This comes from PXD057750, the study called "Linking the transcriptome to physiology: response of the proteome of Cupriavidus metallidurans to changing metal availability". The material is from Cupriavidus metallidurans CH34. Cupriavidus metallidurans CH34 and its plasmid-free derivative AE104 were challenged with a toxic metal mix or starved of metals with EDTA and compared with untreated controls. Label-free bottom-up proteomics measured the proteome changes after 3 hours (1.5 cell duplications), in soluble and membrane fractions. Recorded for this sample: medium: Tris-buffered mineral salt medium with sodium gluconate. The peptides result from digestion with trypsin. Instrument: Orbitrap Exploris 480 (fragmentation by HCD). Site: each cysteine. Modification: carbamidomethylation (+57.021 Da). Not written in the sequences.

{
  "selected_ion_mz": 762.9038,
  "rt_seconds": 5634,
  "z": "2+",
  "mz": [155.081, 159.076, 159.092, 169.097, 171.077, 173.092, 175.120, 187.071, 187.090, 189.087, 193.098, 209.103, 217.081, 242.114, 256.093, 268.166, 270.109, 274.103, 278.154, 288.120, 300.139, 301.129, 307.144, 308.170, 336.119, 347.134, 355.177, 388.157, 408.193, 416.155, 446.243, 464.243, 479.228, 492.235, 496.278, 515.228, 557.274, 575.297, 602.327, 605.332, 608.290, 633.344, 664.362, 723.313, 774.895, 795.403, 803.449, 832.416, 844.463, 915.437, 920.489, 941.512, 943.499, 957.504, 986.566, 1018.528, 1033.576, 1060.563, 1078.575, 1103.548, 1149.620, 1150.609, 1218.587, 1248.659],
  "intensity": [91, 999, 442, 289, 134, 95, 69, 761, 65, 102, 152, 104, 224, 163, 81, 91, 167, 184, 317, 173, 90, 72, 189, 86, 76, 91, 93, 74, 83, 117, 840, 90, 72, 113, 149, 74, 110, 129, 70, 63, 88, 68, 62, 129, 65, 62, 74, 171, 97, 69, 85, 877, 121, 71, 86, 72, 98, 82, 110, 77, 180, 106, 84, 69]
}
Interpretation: PAWHIQTVIATCK (strong, 85%)
Modifications: only the fixed ones
Molecular formula: C69H109N19O18S
Theoretical neutral mass: 1523.7919 Da
Error: +0.8 ppm
Intensity explained: 15%
Bonds covered: 7 of 12
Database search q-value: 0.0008
Organism: Cupriavidus metallidurans
Precursor neutral mass: 1523.793 Da
Cleavage: one end was not made by the enzyme
Order taken from the database: P1-A2, Q6-I9, C12-K13
Fragment matches:
  307.14 y2
  408.19 y3
  479.23 y4
  920.49 y8
  1033.58 y9
  169.10 b2
  355.18 b3
  492.24 b4
  464.24 a4
  159.09 immonium W